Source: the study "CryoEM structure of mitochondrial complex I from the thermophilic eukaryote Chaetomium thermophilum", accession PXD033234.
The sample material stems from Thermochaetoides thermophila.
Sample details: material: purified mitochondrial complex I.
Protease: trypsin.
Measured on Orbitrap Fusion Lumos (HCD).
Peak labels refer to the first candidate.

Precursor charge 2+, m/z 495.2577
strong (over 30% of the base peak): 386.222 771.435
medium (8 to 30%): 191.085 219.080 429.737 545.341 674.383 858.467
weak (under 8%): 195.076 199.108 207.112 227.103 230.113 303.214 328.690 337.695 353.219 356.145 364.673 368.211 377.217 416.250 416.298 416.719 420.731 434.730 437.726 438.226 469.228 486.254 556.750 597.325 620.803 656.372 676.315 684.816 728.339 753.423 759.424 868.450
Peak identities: 303.214 is y2 +KR, 416.298 is y3 +L, 545.341 is y4 +E, 674.383 is y5 +E, 337.695 is y5++, 771.435 is y6 +P, 386.222 is y6++, 858.467 is y7 +S, 429.737 is y7++, 219.080 is b2 +MS, 656.372 is y5-H2O, 328.690 is y5-H2O++, 753.423 is y6-H2O, 377.217 is y6-H2O++, 420.731 is y7-H2O++, 191.085 is a2, 486.254 is p-H2O++, 199.108 is int(PE-CO), 227.103 is int(PE), 356.145 is int(PEE), 469.228 is int(PEEL), 597.325 is int(PEELK)
Interpretation: MSPEELKR
How sure: high, 99%
Mods: none; Calculated monoisotopic mass: 988.5012 Da; Mass error: -0.3 ppm; Cleavages seen: 6 of 7; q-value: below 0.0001; Protein match: Elongation factor G, mitochondrial (MEF1, G0SBX5); Neutral mass: 988.501 Da